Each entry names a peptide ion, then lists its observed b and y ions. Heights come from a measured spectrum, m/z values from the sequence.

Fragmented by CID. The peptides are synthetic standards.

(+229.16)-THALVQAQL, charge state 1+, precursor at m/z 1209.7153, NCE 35
468.277 = 140 b2,
539.314 = 340 b3,
652.398 = 590 b4,
751.466 = 860 b5,
879.505 = 1000 y8,
950.562 = 740 b7,
1078.621 = 920 b8

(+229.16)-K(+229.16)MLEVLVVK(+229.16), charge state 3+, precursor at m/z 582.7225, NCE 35
188.642 = 20 y1^2+,
294.218 = 224 b1^2+,
359.738 = 143 b2^2+,
376.276 = 796 y1,
416.280 = 204 b3^2+,
475.344 = 571 y2,
480.801 = 959 b4^2+,
530.335 = 1000 b5^2+,
574.413 = 612 y3,
587.428 = 490 b1,
636.412 = 796 b7^2+,
685.946 = 469 b8^2+,
687.497 = 388 y4,
718.469 = 61 b2,
786.565 = 224 y5,
831.553 = 20 b3,
915.608 = 82 y6,
960.595 = 41 b4,
1059.664 = 41 b5,
1159.732 = 41 y8,
1172.748 = 20 b6

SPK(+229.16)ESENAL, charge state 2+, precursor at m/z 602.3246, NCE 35
203.139 = 10 y2,
317.182 = 50 y3,
336.200 = 10 b4^2+,
379.716 = 10 b5^2+,
444.237 = 50 b6^2+,
446.225 = 20 y4,
501.259 = 240 b7^2+,
510.282 = 90 y7^2+,
533.257 = 30 y5,
536.777 = 1000 b8^2+,
542.350 = 120 b3,
558.809 = 60 y8^2+,
662.299 = 40 y6,
671.393 = 140 b4,
758.425 = 70 b5,
887.467 = 140 b6,
1001.510 = 20 b7,
1019.557 = 10 y7

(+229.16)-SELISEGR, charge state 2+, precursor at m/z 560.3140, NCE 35
175.119 = 70 y1,
232.140 = 700 y2,
317.202 = 110 b1,
337.695 = 30 y6^2+,
361.183 = 40 y3,
446.245 = 840 b2,
448.215 = 160 y4,
672.413 = 780 b4,
674.383 = 540 y6,
759.445 = 450 b5,
803.426 = 170 y7,
888.488 = 1000 b6,
945.509 = 270 b7

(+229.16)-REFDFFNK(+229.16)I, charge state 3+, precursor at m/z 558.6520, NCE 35
193.639 = 10 b1^2+,
258.161 = 40 b2^2+,
331.695 = 20 b3^2+,
386.271 = 20 b1,
389.208 = 1000 b4^2+,
449.273 = 20 y5^2+,
462.742 = 60 b5^2+,
489.360 = 80 y2,
506.787 = 30 y6^2+,
515.314 = 380 b2,
536.277 = 160 b6^2+,
593.298 = 120 b7^2+,
603.403 = 140 y3,
644.842 = 20 y8^2+,
662.382 = 10 b3,
750.471 = 110 y4,
771.927 = 30 b8^2+,
777.409 = 30 b4,
897.540 = 260 y5,
924.478 = 20 b5

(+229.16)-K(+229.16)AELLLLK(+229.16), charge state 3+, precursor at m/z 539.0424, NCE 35
294.218 = 191 b1^2+,
301.726 = 15 y3^2+,
329.736 = 59 b2^2+,
376.276 = 485 y1,
394.258 = 735 b3^2+,
450.800 = 868 b4^2+,
489.360 = 647 y2,
507.342 = 941 b5^2+,
514.849 = 191 y7^2+,
563.884 = 1000 b6^2+,
587.428 = 88 b1,
602.444 = 427 y3,
620.426 = 309 b7^2+,
658.465 = 15 b2,
715.528 = 250 y4,
787.508 = 29 b3,
828.612 = 177 y5,
900.592 = 44 b4,
957.655 = 29 y6,
1013.676 = 44 b5,
1028.692 = 29 y7,
1126.760 = 29 b6,
1239.844 = 15 b7

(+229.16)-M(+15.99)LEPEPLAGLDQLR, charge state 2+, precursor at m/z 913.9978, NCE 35
416.262 = 333 y3,
619.332 = 444 b3,
845.428 = 222 b5,
982.568 = 444 y9,
1208.663 = 1000 y11,
1337.706 = 111 y12,
1411.734 = 222 b11,
1450.790 = 111 y13

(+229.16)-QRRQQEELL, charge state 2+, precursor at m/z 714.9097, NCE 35
358.229 = 53 b1,
399.748 = 53 b4^2+,
463.778 = 79 b5^2+,
514.330 = 368 b2,
528.299 = 605 b6^2+,
536.299 = 26 y8^2+,
592.820 = 816 b7^2+,
649.362 = 1000 b8^2+,
670.431 = 158 b3,
759.388 = 26 y6,
798.490 = 26 b4,
915.489 = 132 y7

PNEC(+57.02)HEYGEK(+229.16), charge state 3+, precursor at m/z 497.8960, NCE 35
212.103 = 67 b2,
319.621 = 133 b5^2+,
341.146 = 133 b3,
363.205 = 133 y4^2+,
376.276 = 533 y1,
384.142 = 533 b6^2+,
427.727 = 67 y5^2+,
465.674 = 1000 b7^2+,
505.318 = 200 y2,
558.706 = 133 b9^2+,
562.340 = 667 y3,
576.271 = 267 y7^2+,
638.235 = 200 b5,
640.793 = 200 y8^2+,
697.814 = 467 y9^2+,
725.403 = 400 y4,
767.278 = 133 b6

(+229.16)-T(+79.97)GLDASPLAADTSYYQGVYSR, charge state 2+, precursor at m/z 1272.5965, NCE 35
411.184 = 20 b1,
581.304 = 30 y5,
669.802 = 20 y11^2+,
696.317 = 60 b4,
709.363 = 10 y6,
767.354 = 20 b5,
797.381 = 10 y14^2+,
845.907 = 10 y15^2+,
854.386 = 20 b6,
872.426 = 30 y7,
951.439 = 10 b7,
1035.489 = 20 y8,
1038.997 = 20 y19^2+,
1064.523 = 20 b8,
1067.508 = 10 y20^2+,
1122.521 = 30 y9,
1135.560 = 110 b9,
1206.597 = 50 b10,
1223.569 = 1000 y10,
1321.624 = 40 b11,
1338.596 = 40 y11,
1409.633 = 50 y12,
1480.670 = 40 y13,
1593.754 = 10 y14,
1672.767 = 20 b14,
1690.807 = 90 y15,
1777.839 = 30 y16,
1848.876 = 100 y17,
1963.903 = 20 y18